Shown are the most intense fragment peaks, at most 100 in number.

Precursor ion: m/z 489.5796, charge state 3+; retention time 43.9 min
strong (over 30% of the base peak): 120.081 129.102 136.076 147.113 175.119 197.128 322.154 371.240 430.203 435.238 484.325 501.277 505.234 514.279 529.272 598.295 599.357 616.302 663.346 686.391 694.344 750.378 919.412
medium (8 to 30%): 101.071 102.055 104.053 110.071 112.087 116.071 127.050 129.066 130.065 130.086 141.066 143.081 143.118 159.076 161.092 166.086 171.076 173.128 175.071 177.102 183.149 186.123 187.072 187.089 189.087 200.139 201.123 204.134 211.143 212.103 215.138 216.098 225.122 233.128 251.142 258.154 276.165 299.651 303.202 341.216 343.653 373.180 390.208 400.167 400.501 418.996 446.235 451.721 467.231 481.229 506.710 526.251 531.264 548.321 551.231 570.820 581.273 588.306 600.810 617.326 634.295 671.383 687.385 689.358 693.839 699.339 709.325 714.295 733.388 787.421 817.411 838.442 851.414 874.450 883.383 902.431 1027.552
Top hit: RTDGVSTSDIIM[Oxidation]R
ID confidence: 0.99
PTMs: oxidation on M12
Monoisotopic mass: 1465.7195 Da
Precursor mass error: -1.7 ppm
Intensity explained: 37%
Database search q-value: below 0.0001
Precursor neutral mass: 1465.717 Da
Stretches of unproven order: R1-T2
Explained peaks:
  104.053 Imm-M
  112.087 Imm-R-NH3
  175.119 y(1)
  258.154 b(2)
  299.651 b(6)-H2O(2+)
  322.154 y(2)
  371.240 y(3)-CH4SO
  373.180 b(3)
  430.203 b(4)
  435.238 y(3)
  484.325 y(4)-CH4SO
  501.277 a(5)
  529.272 b(5)
  548.321 y(4)
  588.306 a(6)
  598.295 b(6)-H2O
  616.302 b(6)
  663.346 y(5)
  699.339 b(7)-H2O
  750.378 y(6)
  919.412 b(9)

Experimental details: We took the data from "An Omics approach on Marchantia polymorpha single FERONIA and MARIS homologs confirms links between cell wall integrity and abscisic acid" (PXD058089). The material is from Marchantia polymorpha. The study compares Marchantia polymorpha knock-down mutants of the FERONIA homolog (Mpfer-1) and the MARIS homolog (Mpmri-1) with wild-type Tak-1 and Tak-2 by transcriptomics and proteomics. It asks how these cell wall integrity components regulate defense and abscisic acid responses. Sample details: run type: fraction series; material: thallus with rhizoids; pooled conditions: Tak-1, Tak-2, Mpfer-1, Mpmri-1; extract: strong cation exchange fractionation; fraction: SCX fraction 8. Proteins were cut into peptides with trypsin. Instrument = Q Exactive Plus; fragmentation = HCD.